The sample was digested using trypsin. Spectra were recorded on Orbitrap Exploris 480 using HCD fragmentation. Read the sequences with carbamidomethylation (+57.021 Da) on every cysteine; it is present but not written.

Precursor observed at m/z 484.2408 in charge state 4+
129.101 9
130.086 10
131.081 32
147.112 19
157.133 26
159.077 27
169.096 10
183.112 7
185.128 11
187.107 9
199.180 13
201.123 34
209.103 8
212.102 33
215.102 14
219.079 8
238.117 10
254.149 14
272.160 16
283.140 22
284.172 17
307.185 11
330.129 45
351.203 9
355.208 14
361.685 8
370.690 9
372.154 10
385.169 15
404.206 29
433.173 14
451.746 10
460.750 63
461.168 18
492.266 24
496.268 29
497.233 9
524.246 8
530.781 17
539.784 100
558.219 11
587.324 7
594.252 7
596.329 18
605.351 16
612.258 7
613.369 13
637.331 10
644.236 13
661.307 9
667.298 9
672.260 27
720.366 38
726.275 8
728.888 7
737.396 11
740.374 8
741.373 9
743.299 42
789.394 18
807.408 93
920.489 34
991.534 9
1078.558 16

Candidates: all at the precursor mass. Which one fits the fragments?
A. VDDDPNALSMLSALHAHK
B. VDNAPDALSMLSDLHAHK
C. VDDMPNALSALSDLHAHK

Candidate C. b and y ions matched: 7 for A, 13 for B and 22 for C.

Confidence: 0.99
Fragment matches:
129.10	y1-H2O
130.09	y1-NH3
131.08	SA-CO internal
147.11	y1
157.13	AL-CO internal
159.08	SA internal
183.11	LS-H2O internal
185.13	AL internal
187.11	a2
201.12	LS internal
209.10	HA internal
212.10	PN internal
215.10	b2
254.15	ALS-H2O internal
272.16	ALS internal
283.14	PNA internal
284.17	y2
330.13	b3
355.21	y3
404.21	y7 2+
433.17	a4
451.75	y8-H2O 2+
460.75	y8 2+
461.17	b4
492.27	y4
496.27	y9 2+
530.78	y10-H2O 2+
539.78	y10 2+
558.22	b5
587.32	y11-H2O 2+
596.33	y11 2+
605.35	y5
672.26	b6
720.37	y6
726.28	b7-NH3
728.89	y14-NH3 2+
737.40	y14 2+
743.30	b7
789.39	y7-H2O
807.41	y7
920.49	y8
991.53	y9
1078.56	y10